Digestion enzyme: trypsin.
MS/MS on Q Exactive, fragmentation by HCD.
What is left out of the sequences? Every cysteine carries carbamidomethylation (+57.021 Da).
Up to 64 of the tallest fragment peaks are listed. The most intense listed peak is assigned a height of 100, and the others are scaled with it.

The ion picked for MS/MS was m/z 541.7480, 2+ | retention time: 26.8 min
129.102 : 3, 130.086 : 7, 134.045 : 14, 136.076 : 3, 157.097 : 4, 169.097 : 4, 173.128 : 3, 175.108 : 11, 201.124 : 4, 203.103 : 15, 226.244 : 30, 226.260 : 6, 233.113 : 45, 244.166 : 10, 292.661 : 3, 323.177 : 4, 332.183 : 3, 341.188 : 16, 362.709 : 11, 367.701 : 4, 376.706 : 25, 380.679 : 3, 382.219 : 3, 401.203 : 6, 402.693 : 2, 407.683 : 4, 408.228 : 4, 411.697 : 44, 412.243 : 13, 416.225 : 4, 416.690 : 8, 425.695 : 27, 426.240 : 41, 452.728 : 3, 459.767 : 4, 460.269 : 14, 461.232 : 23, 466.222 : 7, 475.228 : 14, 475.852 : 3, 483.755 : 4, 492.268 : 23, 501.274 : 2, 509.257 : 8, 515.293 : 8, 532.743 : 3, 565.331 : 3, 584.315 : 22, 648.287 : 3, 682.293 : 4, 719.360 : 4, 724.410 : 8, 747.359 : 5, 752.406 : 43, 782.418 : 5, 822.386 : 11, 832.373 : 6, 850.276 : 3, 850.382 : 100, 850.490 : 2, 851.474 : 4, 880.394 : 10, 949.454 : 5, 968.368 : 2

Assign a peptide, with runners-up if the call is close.
TTGRVS(ph)PAVD [secure]

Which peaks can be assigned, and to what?
134.045 = y1 | 169.097 = internal PA | 175.108 = a2 | 203.103 = b2 | 233.113 = y2 | 292.661 = b6-H3PO4(2+) | 341.188 = b7-H3PO4(2+) | 376.706 = b8-H3PO4(2+) | 401.203 = y4 | 416.225 = b4 | 416.690 = b8-H2O(2+) | 425.695 = b8(2+) | 426.240 = b9-H3PO4(2+) | 466.222 = b9-H2O(2+) | 475.228 = b9(2+) | 515.293 = b5 | 532.743 = precursor-H2O(2+) | 584.315 = b6-H3PO4 | 682.293 = b6 | 752.406 = b8-H3PO4 | 782.418 = y8-H3PO4 | 822.386 = a8 | 832.373 = b8-H2O | 850.382 = b8 | 851.474 = b9-H3PO4 | 880.394 = y8 | 949.454 = b9

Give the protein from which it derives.
Uncharacterized protein At1g15400 (At1g15400, Q9XI29), residues 95 to 104.

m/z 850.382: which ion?
m/z 850.382 is due to b8, that is, the first 8 residues (TTGRVSPA), charge 1+.

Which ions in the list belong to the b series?
b2, b4, b5, b6, b8 and b9.